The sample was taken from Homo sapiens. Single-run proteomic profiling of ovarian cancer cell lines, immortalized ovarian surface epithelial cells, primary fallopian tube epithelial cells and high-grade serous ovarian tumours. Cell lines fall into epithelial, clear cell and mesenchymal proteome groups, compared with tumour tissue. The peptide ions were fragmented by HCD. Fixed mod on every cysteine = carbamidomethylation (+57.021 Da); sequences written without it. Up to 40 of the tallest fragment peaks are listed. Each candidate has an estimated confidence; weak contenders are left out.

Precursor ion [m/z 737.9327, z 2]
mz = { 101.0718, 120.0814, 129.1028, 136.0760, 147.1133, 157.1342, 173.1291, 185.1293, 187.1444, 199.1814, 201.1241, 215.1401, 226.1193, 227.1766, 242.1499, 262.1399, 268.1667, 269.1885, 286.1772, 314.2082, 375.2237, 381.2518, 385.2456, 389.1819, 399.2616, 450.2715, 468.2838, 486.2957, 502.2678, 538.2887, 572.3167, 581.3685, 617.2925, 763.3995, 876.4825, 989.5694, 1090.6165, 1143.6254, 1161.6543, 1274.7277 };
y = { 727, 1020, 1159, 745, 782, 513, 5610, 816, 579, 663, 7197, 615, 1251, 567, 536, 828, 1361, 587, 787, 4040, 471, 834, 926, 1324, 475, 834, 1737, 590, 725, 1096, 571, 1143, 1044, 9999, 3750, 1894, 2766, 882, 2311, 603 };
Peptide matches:
* SLLATIIPQYLDK: 99%
PTMs: none
Monoisotopic mass: 1473.8443 Da
Mass error: +4.4 ppm
Intensity explained: 92%
Cleavages seen: 10 of 12
Protein: Aldehyde dehydrogenase, dimeric NADP-preferring (ALDH3A1, P30838)
Position in protein: 148-160
Precursor neutral mass: 1473.851 Da
Order not shown by the fragments: S1-L2, P8-Q9
Assignments: y1 at 147.1133; y2 at 262.1399; y3 at 375.2237; y4 at 538.2887; y6 at 763.3995; y7 at 876.4825; y8 at 989.5694; y9 at 1090.6165; y10 at 1161.6543; y11 at 1274.7277; b2 at 201.1241; b3 at 314.2082; b4 at 385.2456; b5 at 486.2957; y1-H2O at 129.1028; b5-H2O at 468.2838; b6-H2O at 581.3685; a2 at 173.1291; int(LA-CO) at 157.1342; int(LA) at 185.1293; int(TI-CO) at 187.1444; int(LL-CO) at 199.1814; int(TI) at 215.1401; int(PQ) at 226.1193; int(LL) at 227.1766; int(LAT-H2O) at 268.1667; int(LAT) at 286.1772; int(PQY) at 389.1819; int(LLAT) at 399.2616; int(IPQY) at 502.2678; int(PQYLD) at 617.2925; imm. Q at 101.0718; imm. Y at 136.0760